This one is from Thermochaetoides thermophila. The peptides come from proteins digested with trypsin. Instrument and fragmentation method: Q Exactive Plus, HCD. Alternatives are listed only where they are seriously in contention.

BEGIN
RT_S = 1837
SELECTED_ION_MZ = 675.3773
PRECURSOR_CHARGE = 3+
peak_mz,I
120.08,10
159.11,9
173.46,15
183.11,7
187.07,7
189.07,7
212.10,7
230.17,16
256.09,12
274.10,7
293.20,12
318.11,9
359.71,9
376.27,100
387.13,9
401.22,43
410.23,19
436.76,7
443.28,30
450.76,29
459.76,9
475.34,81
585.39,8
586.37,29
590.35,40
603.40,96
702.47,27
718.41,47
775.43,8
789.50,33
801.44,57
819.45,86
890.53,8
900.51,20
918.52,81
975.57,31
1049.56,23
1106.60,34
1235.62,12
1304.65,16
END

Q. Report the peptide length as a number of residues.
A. Residues: 14.

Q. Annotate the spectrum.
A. y1 +K[TMT6plex] at 376.27, y2 +V at 475.34, y3 +Q at 603.40, y4 +V at 702.47, y5 +S at 789.50, y7 +GE at 975.57, b2 +[TMT6plex]-NV at 443.28, b3 +F at 590.35, b4 +Q at 718.41, b5 +T at 819.45, b6 +V at 918.52, b7 +M at 1049.56, b9 +GE at 1235.62, y3-H2O at 585.39, y3-NH3 at 586.37, b5-H2O at 801.44, b6-H2O at 900.51, b10-H2O at 1304.65, a6 at 890.53, internal-GE at 187.07, internal-MG at 189.07, internal-GES-H2O at 256.09, internal-GES at 274.10, internal-MGE at 318.11, immonium F at 120.08, whole tag at 230.17

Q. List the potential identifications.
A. [TMT6plex]-NVFQTVMGESVQVK[TMT6plex] (prob. 99%)

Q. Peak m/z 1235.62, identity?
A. At m/z 1235.62 the ion is b9, which denotes the first 9 residues (NVFQTVMGE), charge 1+.

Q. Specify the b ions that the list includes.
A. b2, b3, b4, b5, b6, b7 and b9.

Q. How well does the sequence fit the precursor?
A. The error is -3.8 ppm relative to the theoretical m/z of 675.3799.